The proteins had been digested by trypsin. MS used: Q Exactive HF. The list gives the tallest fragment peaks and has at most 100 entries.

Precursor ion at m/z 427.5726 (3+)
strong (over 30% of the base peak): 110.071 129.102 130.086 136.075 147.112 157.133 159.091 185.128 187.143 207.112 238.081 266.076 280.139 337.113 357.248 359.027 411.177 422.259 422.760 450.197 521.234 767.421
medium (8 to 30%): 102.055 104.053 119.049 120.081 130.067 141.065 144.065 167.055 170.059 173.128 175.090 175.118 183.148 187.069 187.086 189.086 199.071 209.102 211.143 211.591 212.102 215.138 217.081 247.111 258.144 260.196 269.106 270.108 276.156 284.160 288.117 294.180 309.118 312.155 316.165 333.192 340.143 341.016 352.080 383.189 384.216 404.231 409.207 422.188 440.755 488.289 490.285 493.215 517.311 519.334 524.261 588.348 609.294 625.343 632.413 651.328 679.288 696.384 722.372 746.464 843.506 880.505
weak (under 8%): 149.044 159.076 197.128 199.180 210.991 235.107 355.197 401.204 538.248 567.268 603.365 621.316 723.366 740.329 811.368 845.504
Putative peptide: LADTIAAHMPLK
Conf.: 99%
Not ruled out: none found
Matched intensity: 36%
Bond coverage: 9 of 11
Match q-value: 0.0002
Fragment annotation: 104.053 (imm. M) | 110.071 (imm. H) | 129.102 (y1-18) | 130.086 (y1-17) | 147.112 (y1) | 157.133 (a2) | 185.128 (b2) | 260.196 (y2) | 270.108 (int. ADT-18) | 280.139 (int. AAH) | 288.117 (int. ADT) | 340.143 (int. AHM) | 357.248 (y3) | 383.189 (b4-18) | 384.216 (y7^2) | 401.204 (b4) | 411.177 (int. AAHM) | 440.755 (y8^2) | 488.289 (y4) | 625.343 (y5) | 696.384 (y6) | 767.421 (y7) | 880.505 (y8)